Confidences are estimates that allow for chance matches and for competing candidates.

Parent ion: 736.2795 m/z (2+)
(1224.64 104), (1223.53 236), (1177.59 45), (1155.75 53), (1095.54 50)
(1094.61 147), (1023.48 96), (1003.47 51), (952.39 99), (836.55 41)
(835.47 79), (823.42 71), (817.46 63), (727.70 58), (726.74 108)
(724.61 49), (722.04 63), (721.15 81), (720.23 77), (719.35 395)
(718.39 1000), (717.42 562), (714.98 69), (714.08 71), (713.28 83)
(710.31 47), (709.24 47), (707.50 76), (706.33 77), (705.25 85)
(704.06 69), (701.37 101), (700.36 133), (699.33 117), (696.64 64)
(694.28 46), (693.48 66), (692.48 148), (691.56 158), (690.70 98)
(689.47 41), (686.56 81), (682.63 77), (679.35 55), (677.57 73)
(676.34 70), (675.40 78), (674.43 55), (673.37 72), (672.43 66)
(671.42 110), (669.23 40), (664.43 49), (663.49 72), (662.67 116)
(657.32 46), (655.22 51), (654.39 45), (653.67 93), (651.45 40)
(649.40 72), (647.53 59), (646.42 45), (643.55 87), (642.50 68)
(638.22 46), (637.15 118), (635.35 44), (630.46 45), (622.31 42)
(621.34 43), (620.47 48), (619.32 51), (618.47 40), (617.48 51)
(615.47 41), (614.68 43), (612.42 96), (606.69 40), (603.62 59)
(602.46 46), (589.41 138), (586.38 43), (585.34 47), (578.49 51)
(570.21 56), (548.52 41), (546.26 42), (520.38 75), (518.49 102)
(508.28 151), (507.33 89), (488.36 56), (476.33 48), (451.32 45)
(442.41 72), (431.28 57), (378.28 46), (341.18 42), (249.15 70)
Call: FEC(+71.04)GEGEEAAETE - very low
Observed mass: 1470.544 Da
Fragment annotation:
mz,ion
378.28,y3
431.28,y4-H2O
451.32,b3
508.28,b4
520.38,y5
619.32,b5-H2O
649.40,y6
817.46,y8-H2O
823.42,b7
835.47,y8
836.55,y8 isotope
952.39,b8
1003.47,y10-H2O
1023.48,b9
1094.61,b10
1095.54,b10 isotope
1177.59,y11-H2O
1223.53,b11
1224.64,b11 isotope

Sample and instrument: Taxon: Homo sapiens. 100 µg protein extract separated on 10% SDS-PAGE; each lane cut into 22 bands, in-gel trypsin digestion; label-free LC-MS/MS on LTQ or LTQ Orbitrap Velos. The sample: material: carotid atherosclerotic plaque tissue; clinical group: carotid atherosclerosis; method: SDS-PAGE in-gel tryptic digest, label-free LC-MS/MS; fraction: gel band 16. Protease used: trypsin. How were the ions fragmented? By CID. Fragments were measured at unit resolution, so match them within 0.5 m/z.